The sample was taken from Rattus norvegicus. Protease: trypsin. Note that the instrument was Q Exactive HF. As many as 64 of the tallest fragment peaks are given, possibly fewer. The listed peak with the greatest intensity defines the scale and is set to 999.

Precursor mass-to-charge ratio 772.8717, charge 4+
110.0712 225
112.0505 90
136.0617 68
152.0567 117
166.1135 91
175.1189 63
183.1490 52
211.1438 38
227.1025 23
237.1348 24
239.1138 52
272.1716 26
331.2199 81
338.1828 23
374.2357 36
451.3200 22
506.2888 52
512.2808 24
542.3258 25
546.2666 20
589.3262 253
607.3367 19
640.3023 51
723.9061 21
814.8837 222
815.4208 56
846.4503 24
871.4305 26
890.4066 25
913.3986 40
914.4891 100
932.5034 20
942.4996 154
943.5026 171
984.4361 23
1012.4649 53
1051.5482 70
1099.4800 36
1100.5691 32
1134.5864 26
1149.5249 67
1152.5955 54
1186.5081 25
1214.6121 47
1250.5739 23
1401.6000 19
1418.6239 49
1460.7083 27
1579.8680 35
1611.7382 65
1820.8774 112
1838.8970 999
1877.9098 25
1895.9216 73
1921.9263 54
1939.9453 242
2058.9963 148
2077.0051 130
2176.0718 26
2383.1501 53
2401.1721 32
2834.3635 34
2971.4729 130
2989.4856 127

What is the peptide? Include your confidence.
[TMTpro]-SNT[Phospho]PEVHTPLPISQSPENESNDRR
P(correct): 0.95

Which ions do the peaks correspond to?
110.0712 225 imm(H)
112.0505 90 n/a
136.0617 68 n/a
152.0567 117 n/a
166.1135 91 y2++
175.1189 63 y1
183.1490 52 internal PL-CO
211.1438 38 internal PL
227.1025 23 internal PE
237.1348 24 internal VH
239.1138 52 internal HT
272.1716 26 n/a
331.2199 81 y2
338.1828 23 internal VHT
374.2357 36 n/a
451.3200 22 n/a
506.2888 52 b2
512.2808 24 n/a
542.3258 25 n/a
546.2666 20 n/a
589.3262 253 b3-H3PO4
607.3367 19 n/a
640.3023 51 n/a
723.9061 21 n/a
814.8837 222 y14++
815.4208 56 b5-H3PO4
846.4503 24 n/a
871.4305 26 y15++
890.4066 25 y7
913.3986 40 b5
914.4891 100 b6-H3PO4
932.5034 20 n/a
942.4996 154 n/a
943.5026 171 n/a
984.4361 23 n/a
1012.4649 53 b6
1051.5482 70 b7-H3PO4
1099.4800 36 y9-NH3
1100.5691 32 n/a
1134.5864 26 n/a
1149.5249 67 b7
1152.5955 54 b8-H3PO4
1186.5081 25 y10-NH3
1214.6121 47 n/a
1250.5739 23 b8
1401.6000 19 y12-NH3
1418.6239 49 y12
1460.7083 27 b10
1579.8680 35 n/a
1611.7382 65 y14-NH3
1820.8774 112 y16-H2O
1838.8970 999 y16
1877.9098 25 n/a
1895.9216 73 n/a
1921.9263 54 y17-H2O
1939.9453 242 y17
2058.9963 148 y18-H2O
2077.0051 130 y18
2176.0718 26 y19
2383.1501 53 n/a
2401.1721 32 n/a
2834.3635 34 n/a
2971.4729 130 n/a
2989.4856 127 n/a

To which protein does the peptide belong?
Histone-lysine N-methyltransferase (Kmt2a, F1M0L3), residues 503 to 526.

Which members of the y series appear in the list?
y1, y2, y7, y12, y14, y15, y16, y17, y18 and y19.

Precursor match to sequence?
Theory gives m/z 772.8719; the error is then -0.2 ppm.